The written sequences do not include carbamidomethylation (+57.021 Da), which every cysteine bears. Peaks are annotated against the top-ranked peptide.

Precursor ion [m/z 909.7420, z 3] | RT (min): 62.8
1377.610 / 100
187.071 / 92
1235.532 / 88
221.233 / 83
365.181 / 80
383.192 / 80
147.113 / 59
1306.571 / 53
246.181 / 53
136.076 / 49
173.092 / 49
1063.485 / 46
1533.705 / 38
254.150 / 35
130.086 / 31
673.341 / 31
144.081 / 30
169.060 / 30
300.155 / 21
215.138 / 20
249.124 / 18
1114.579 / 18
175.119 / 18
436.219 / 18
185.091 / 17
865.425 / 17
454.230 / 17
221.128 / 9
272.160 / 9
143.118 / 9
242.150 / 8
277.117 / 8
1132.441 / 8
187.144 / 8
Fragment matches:
y1 147.113
y2 246.181
y8 1063.485
y10 1235.532
y11 1306.571
y12 1377.610
y14 1533.705
b2 187.071
b3 300.155
y1-NH3 130.086
b2-H2O 169.060
b4-H2O 383.192
b5-H2O 454.230
a3 272.160
internal TA 173.092
internal LT-CO 187.144
internal LT 215.138
internal TF-CO 221.128
internal VAA 242.150
internal TF 249.124
internal FE 277.117
immonium Y 136.076
Candidate: EGLTATTFEEDGVAAGN(deam)HEYCVEVK
Probability correct: 90%
Chemical formula: C116H175N29O45S
Monoisotopic mass: 2726.2018 Da
Bond coverage: 9 of 24
Observed mass: 2726.204 Da
Residues whose order the peaks leave open: E1-G2, T4-D11, G12-V13, G16-N17, H18-E23

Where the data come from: The digesting enzyme was trypsin. The instrument in this experiment was Q Exactive.